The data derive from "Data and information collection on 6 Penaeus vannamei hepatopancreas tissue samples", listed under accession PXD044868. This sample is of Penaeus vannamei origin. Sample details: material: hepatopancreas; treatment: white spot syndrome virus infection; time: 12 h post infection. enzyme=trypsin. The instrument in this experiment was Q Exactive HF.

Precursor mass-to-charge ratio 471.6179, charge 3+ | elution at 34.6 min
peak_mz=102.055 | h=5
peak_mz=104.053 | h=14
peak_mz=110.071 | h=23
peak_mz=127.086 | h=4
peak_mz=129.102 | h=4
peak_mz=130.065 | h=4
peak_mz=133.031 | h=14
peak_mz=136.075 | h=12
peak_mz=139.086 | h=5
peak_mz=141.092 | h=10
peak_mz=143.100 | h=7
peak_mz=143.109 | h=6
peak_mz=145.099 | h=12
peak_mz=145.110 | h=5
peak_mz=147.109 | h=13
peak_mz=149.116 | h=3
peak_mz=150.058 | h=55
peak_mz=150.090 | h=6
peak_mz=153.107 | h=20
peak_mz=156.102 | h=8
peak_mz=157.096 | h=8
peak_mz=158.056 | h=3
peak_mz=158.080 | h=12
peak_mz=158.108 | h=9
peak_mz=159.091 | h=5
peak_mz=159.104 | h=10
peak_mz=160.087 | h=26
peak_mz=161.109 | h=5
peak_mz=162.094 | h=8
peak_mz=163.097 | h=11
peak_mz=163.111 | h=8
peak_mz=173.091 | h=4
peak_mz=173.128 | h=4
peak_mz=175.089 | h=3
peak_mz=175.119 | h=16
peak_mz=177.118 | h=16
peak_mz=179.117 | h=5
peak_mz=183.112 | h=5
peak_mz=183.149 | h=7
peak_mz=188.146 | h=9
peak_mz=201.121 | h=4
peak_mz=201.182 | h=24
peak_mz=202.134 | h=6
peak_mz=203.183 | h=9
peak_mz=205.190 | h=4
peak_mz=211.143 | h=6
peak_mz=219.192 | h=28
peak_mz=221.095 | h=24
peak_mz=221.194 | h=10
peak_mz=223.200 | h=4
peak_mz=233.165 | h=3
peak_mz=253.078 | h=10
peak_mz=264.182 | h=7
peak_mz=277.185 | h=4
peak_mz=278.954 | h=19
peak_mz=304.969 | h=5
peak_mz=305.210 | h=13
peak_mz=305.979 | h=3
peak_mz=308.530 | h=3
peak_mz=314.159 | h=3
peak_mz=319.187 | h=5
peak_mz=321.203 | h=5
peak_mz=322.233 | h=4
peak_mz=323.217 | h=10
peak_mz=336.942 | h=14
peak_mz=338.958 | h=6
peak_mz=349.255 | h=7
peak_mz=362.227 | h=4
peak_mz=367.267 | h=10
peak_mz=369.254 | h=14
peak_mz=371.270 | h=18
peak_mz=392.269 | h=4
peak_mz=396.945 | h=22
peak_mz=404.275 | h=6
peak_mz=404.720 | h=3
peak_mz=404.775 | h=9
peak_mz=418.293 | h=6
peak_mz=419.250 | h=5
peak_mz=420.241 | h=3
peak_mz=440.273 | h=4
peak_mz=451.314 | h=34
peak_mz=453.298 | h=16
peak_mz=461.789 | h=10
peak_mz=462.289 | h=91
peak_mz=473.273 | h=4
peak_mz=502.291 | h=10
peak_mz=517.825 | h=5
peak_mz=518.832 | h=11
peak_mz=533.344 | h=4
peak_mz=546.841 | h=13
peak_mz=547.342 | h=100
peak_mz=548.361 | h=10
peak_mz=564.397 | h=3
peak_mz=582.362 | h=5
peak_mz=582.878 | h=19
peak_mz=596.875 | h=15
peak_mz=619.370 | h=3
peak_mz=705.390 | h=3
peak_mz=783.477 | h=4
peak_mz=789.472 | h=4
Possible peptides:
1. (+304.21)-K(+304.21)ADIGVAM - 0.99
PTMs: an iTRAQ 8-plex tag on the N-terminus and an iTRAQ 8-plex tag on K1
Elemental formula: C48[13C]14H109N15[15N]2O17S
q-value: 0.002
Precursor neutral mass: 1411.832 Da
Peptide ends: one end was not made by the enzyme
Stretches of unproven order: none
Labelled peaks:
104.053	immonium M
150.058	y1
221.095	y2
305.210	intact tag
369.254	b1^2+
404.775	b2^2+
462.289	b3^2+
518.832	b4^2+
547.342	b5^2+
596.875	b6^2+